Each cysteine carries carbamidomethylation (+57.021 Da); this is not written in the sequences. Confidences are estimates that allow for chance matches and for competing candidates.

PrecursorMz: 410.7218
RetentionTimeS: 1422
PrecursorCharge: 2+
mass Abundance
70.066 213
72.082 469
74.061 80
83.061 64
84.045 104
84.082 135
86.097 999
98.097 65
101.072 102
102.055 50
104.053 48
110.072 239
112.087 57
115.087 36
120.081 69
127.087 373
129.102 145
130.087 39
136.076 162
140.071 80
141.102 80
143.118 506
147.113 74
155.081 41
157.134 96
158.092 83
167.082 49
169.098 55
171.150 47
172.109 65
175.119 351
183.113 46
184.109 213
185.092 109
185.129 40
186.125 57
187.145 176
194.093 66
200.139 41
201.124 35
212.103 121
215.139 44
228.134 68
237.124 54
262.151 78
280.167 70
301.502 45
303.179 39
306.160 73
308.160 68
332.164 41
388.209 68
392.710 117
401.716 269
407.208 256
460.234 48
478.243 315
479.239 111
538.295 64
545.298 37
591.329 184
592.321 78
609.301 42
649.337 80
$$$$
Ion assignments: 74.061 -> imm(T), 84.045 -> imm(Q-NH3), 86.097 -> imm(L/I), 101.072 -> a1, 104.053 -> imm(M), 112.087 -> imm(R-NH3), 158.092 -> y1-NH3, 175.119 -> y1, 212.103 -> b2-H2O, 306.160 -> y2, 401.716 -> parent-H2O++, 407.208 -> y3, 460.234 -> y4-H2O, 478.243 -> y4, 591.329 -> y5
Sequences that fit:
  QTLATMR	high
Modified residues: none
Calculated mass: 819.4273 Da
Precursor error: +2.2 ppm
Intensity explained: 38%
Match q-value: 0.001
Precursor neutral mass: 819.429 Da
Order not fixed by the main ion series: Q1-T2

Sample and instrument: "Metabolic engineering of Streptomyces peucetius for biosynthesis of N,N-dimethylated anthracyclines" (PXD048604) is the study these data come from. The sample was sourced from Streptomyces peucetius subsp. caesius. Digestion was done with trypsin. Precursors were fragmented using HCD; instrument: Q Exactive HF.